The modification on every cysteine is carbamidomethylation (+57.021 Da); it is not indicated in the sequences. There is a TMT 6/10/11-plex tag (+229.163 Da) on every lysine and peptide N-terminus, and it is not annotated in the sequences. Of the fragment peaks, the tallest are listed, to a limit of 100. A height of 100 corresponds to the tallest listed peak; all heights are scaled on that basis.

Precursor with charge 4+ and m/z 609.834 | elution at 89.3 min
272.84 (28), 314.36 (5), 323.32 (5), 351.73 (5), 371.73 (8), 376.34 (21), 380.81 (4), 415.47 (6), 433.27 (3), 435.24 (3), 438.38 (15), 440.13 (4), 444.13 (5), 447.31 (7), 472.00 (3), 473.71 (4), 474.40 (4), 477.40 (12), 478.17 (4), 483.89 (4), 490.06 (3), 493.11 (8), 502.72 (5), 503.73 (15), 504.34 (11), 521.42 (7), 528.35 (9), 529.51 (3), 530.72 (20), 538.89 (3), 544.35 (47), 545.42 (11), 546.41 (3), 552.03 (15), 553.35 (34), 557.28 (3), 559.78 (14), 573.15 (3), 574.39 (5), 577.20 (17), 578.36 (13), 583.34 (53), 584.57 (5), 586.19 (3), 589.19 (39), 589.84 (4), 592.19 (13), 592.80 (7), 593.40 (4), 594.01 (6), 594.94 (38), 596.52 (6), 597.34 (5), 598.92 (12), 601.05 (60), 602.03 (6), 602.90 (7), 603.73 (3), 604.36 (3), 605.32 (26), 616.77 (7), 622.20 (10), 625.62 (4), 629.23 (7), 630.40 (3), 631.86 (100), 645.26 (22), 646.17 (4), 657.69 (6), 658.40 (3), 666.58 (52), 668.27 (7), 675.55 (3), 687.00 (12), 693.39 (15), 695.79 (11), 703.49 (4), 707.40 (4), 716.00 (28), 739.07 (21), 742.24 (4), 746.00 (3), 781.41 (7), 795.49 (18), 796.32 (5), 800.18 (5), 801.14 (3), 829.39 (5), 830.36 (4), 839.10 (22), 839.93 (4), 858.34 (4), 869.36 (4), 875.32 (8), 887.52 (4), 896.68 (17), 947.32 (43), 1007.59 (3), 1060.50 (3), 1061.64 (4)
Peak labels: y1 +K at 376.34; y2 +A at 447.31; y3 +P at 544.35; y3(2+) at 272.84; y4 +T at 645.26; b6(2+) at 438.38; b12(2+) at 739.07; b13(2+) +L at 795.49; b14(2+) +S at 839.10; b15(2+) +D at 896.68; b16(2+) +T at 947.32; prec-H2O(4+) at 605.32; y3 isotope at 545.42; y4 isotope at 646.17
Putative peptide: TRPGSFQSLSDALSDTPAK (prob. 0.99)
Matched intensity: 25% | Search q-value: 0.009 | Protein: Spermatogenesis-defective protein 39 homolog (Vipas39, Q8BGQ1) | Taxon: Mus musculus | Stretches of unproven order: T1-F6, Q7-A12

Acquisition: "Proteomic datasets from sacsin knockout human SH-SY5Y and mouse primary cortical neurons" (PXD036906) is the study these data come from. Species: Mus musculus. The sample was digested using trypsin. Fragmentation technique: CID. Fragment tolerance: 0.5 m/z.